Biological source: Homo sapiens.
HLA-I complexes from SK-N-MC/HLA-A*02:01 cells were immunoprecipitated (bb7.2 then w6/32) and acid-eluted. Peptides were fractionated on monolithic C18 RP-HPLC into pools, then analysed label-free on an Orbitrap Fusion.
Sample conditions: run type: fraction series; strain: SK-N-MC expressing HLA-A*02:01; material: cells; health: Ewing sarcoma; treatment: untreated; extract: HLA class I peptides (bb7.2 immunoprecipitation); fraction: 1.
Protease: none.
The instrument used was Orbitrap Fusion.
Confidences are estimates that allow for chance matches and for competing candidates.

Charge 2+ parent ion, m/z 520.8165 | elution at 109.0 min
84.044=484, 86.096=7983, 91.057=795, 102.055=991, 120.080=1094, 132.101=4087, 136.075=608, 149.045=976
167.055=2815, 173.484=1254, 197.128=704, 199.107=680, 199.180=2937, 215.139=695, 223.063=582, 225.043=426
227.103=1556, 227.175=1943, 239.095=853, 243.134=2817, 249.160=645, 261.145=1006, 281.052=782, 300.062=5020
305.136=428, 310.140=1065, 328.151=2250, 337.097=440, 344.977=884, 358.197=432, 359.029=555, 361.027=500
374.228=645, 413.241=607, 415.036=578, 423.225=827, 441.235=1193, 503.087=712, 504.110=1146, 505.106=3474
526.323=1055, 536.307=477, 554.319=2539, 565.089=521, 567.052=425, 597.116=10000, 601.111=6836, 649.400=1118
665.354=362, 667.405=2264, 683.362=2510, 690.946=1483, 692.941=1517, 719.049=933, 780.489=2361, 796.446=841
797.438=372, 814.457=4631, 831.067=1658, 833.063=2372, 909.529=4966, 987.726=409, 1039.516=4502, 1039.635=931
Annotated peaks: 84.044 (E-H2O immonium); 86.096 (L/I immonium); 102.055 (E immonium); 132.101 (y1); 199.180 (a2); 227.175 (b2); 243.134 (y2-H2O); 261.145 (y2); 310.140 (int. PET-H2O); 328.151 (int. PET); 374.228 (y3); 441.235 (int. IPET); 526.323 (a5); 536.307 (b5-H2O); 554.319 (b5); 667.405 (b6); 683.362 (int. PETLLE); 780.489 (b7); 796.446 (y7-H2O); 814.457 (y7); 909.529 (b8)
Best candidate: IIPETLLEL
Confidence in the match: very high, 99%
Molecular formula: C49H85N9O15
Share of listed intensity explained: 44%
Protein match: S-phase kinase-associated protein 2 (SKP2, Q13309)
Protein's organism: Homo sapiens
Precursor neutral mass: 1039.618 Da